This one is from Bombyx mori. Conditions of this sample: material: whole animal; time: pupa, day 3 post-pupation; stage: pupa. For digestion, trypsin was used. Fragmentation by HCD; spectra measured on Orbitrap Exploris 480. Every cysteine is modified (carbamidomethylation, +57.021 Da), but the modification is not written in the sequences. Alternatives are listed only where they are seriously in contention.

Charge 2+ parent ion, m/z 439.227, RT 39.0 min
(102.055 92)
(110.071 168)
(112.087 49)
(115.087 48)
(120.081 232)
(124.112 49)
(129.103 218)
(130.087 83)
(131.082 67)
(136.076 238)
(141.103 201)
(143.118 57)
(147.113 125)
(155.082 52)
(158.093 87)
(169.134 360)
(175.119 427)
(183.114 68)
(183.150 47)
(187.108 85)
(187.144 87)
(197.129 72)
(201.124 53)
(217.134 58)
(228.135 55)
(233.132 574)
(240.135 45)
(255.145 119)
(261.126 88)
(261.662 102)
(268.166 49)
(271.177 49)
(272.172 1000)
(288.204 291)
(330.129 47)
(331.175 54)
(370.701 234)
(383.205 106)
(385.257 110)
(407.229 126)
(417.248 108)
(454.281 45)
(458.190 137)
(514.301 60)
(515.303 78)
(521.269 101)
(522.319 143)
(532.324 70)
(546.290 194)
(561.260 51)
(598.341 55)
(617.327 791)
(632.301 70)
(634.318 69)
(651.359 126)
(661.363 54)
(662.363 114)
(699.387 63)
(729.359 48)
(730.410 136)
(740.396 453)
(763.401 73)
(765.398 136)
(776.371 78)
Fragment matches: 617.327 = y5; 233.132 = a2; 175.119 = y1; 288.204 = y2; 546.290 = y4; 730.410 = y6; 407.229 = prec-CH4SO(2+); 417.248 = y3; 102.055 = imm(E); 261.126 = b2; 158.093 = y1-NH3; 197.129 = b2-CH4SO; 268.166 = b3-CH4SO; 271.177 = y2-NH3; 112.087 = imm(R-NH3); 330.129 = int(AEE)
ID: M(ox)LAEEIR (prob. 0.70) / M(ox)IAEEIR (prob. 0.30)
Precursor neutral mass: 876.439 Da